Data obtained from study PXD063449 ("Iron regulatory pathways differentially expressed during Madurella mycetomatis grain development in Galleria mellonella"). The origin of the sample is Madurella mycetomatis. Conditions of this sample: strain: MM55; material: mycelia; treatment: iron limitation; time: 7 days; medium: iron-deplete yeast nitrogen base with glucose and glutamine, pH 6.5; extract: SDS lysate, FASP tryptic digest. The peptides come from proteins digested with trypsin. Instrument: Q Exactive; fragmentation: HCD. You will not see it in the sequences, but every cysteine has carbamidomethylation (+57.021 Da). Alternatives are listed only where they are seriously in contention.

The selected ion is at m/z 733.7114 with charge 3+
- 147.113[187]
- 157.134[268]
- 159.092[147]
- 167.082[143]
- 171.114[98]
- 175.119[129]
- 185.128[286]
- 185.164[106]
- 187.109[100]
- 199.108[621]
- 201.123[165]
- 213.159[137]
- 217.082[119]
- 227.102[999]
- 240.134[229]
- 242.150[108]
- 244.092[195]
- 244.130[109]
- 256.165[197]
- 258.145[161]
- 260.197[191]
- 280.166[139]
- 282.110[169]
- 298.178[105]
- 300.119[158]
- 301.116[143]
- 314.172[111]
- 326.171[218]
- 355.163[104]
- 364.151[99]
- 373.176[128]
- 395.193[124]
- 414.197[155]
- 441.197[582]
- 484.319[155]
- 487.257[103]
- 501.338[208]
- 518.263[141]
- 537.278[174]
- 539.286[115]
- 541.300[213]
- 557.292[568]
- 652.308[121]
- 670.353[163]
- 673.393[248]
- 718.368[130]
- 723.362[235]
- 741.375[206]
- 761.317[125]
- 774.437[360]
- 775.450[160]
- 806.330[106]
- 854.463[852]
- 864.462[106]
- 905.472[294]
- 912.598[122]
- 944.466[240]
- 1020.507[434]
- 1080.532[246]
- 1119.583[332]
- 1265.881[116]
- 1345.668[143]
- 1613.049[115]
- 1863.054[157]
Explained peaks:
- y1 +K, 147.113
- y2 +L, 260.197
- y4 +QL, 501.338
- y6 +GD, 673.393
- y7 +T, 774.437
- y8 +M, 905.472
- y9 +D, 1020.507
- y10 +V, 1119.583
- y12 +PE, 1345.668
- b2 +AL, 185.128
- b3 +E, 314.172
- b5 +KD, 557.292
- b7 +PS, 741.375
- b8 +I, 854.463
- y4-NH3, 484.319
- b5-H2O, 539.286
- b7-H2O, 723.362
- a2, 157.134
- internal-PSI-H2O, 280.166
- internal-DPS-H2O, 282.110
- internal-PSI, 298.178
- internal-DPS, 300.119
- internal-GDQ, 301.116
- internal-PEV, 326.171
- internal-GDQL, 414.197
- internal-PEVD, 441.197
Hits:
1. ALEKDPSIPEVDMTGDQLLK (0.99)
Error: -0.8 ppm
Explained intensity: 50%
Backbone bonds with an ion: 13 of 19
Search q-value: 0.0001